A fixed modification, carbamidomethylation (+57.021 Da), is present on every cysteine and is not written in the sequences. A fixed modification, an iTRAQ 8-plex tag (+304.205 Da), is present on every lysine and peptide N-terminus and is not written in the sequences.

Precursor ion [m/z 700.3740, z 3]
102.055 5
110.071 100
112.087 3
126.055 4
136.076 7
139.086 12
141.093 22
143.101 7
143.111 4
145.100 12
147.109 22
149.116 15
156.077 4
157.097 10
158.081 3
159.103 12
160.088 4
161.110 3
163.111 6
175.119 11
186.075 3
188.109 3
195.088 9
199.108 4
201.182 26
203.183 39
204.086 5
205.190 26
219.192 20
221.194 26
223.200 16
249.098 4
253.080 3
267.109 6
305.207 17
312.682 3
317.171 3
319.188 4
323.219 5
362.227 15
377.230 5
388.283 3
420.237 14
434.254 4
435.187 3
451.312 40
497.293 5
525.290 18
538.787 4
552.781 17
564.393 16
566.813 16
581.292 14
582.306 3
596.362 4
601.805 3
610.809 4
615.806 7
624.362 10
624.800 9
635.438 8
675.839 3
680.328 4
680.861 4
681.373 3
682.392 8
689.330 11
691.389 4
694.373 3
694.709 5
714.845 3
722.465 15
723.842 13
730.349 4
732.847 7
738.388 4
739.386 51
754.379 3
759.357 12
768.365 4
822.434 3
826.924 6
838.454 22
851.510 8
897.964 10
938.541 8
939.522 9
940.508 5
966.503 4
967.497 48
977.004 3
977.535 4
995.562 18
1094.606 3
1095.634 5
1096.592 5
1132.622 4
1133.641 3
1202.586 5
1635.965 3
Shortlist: {"GYVDVEHGSESALK": "confident, 99%"}
Calculated mass: 2098.1156 Da
Precursor mass error: -7.3 ppm
Explained intensity: 53%
Cleavages seen: 13 of 13
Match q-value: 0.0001
Measured neutral mass: 2098.100 Da
Termini: one end was not made by the enzyme
Order taken from the database: none
What each peak is: {"102.055": "Imm-E", "110.071": "Imm-H", "136.076": "Imm-Y", "195.088": "internal HG", "249.098": "internal EH-H2O", "267.109": "internal EH", "362.227": "b1", "451.312": "y1", "497.293": "a2", "525.290": "b2", "552.781": "b7++", "564.393": "y2", "566.813": "y8++", "581.292": "b8++", "596.362": "a3", "615.806": "b9-H2O++", "624.362": "b3", "624.800": "b9++", "635.438": "y3", "680.328": "b10-H2O++", "680.861": "y10++", "689.330": "b10++", "694.373": "precursor-H2O+++", "694.709": "precursor-NH3+++", "722.465": "y4", "723.842": "b11-H2O++", "732.847": "b11++", "738.388": "y11++", "739.386": "b4", "759.357": "b12-H2O++", "768.365": "b12++", "838.454": "b5", "851.510": "y5", "938.541": "y6", "967.497": "b6", "977.535": "y7-H2O", "995.562": "y7", "1132.622": "y8"}

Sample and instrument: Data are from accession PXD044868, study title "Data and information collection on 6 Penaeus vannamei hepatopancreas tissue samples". This sample is of Penaeus vannamei origin. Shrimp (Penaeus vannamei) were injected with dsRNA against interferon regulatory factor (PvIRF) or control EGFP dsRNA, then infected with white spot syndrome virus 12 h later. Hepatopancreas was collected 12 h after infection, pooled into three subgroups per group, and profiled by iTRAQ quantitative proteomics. The sample: material: hepatopancreas; treatment: white spot syndrome virus infection; time: 12 h post infection. The peptides come from proteins digested with trypsin. Acquired on Q Exactive HF.